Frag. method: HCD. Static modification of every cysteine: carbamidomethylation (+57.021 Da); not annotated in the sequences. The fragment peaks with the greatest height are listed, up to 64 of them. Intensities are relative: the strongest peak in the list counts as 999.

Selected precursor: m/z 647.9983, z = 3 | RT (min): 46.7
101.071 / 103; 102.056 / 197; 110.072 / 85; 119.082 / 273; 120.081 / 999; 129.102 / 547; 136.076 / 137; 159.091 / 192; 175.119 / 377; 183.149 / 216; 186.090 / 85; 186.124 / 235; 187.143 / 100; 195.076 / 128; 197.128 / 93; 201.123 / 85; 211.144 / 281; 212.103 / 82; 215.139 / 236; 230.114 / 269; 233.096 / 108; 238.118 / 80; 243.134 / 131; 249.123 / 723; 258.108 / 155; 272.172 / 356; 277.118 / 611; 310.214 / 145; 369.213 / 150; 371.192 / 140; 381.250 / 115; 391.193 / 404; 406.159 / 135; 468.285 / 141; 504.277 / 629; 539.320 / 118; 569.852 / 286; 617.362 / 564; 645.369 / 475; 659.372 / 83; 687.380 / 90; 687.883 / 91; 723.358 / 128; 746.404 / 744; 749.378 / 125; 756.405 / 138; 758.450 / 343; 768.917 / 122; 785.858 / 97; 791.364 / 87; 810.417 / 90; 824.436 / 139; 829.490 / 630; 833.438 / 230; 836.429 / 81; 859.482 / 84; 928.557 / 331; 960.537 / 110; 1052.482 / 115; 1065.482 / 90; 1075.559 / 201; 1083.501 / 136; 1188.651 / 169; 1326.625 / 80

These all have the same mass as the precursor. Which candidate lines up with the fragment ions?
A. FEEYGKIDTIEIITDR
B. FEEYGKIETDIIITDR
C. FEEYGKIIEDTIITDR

A.

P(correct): 99%
Annotated peaks: {"102.06": "immonium E", "120.08": "immonium F", "136.08": "immonium Y", "175.12": "y1", "186.12": "internal GK", "187.14": "internal TI-CO", "197.13": "internal TI-H2O", "215.14": "internal TI", "243.13": "internal IE", "249.12": "a2", "277.12": "b2", "391.19": "y3", "406.16": "b3", "504.28": "y4", "617.36": "y5", "687.38": "y12^2", "687.88": "y12^2+i", "746.40": "y6", "768.92": "y13^2", "824.44": "y14-H2O^2", "833.44": "y14^2", "859.48": "y7", "960.54": "y8", "1065.48": "b9-H2O", "1075.56": "y9", "1083.50": "b9", "1188.65": "y10"}